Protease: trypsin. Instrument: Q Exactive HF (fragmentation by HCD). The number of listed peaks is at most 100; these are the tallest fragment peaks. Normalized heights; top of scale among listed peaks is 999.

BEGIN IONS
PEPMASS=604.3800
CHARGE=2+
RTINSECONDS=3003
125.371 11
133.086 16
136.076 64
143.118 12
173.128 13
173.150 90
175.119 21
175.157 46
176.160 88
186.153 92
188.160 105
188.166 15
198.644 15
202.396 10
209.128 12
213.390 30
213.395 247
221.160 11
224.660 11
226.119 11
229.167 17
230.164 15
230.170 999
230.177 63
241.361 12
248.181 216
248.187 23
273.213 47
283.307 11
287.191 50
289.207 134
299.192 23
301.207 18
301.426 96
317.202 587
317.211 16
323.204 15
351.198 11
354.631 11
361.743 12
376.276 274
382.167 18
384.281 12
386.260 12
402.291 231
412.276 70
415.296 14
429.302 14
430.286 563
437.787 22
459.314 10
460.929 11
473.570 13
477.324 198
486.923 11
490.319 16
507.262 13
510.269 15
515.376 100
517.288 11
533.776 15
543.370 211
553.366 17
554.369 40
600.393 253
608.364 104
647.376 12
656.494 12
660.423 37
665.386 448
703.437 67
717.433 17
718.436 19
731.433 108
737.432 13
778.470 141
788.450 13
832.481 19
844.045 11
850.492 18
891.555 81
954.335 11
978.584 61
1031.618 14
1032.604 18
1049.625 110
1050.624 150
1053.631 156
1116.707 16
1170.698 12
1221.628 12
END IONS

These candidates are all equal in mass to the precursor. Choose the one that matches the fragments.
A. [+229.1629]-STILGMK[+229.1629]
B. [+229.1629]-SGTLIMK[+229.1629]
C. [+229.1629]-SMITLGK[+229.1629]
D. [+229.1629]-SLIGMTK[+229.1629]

Option D, [+229.1629]-SLIGMTK[+229.1629].

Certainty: 99%
Ion assignments: tag ion at 230.170; b1+ at 317.202; b2+ at 430.286; y4+ at 665.386; y1+ at 376.276; b4+ at 600.393; a2+ at 402.291; b3+ at 543.370; y2+ at 477.324; y5+ at 778.470; a1+ at 289.207; b5+ at 731.433; y3+ at 608.364; a3+ at 515.376; y6+ at 891.555; b2-H2O+ at 412.276; a5+ at 703.437; b6+ at 832.481; y4-H2O+ at 647.376; y2-H2O+ at 459.314